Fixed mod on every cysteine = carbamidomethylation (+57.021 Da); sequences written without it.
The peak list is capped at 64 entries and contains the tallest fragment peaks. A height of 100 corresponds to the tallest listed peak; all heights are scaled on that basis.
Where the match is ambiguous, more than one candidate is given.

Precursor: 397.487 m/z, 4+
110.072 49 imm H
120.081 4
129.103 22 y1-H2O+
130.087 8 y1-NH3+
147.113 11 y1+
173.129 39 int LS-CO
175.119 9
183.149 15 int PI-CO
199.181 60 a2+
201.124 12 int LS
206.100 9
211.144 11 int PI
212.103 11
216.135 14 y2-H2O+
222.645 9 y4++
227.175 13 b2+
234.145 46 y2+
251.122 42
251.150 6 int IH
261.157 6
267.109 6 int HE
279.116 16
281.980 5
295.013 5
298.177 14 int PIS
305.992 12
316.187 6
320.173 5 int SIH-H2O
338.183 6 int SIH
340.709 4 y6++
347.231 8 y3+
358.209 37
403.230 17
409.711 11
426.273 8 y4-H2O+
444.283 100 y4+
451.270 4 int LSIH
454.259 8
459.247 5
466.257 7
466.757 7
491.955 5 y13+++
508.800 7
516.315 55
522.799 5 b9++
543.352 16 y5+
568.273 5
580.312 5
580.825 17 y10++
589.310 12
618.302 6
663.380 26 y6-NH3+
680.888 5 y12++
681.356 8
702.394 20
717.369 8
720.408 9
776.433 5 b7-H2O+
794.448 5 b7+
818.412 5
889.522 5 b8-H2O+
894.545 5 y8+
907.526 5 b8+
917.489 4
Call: LLSIHETLHVPISK, probability 0.99
Organism: Homo sapiens; Stretches of unproven order: S3-I4, H5-E6

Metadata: The sample originates from Homo sapiens. The protease here was trypsin. Peptides were fragmented with HCD.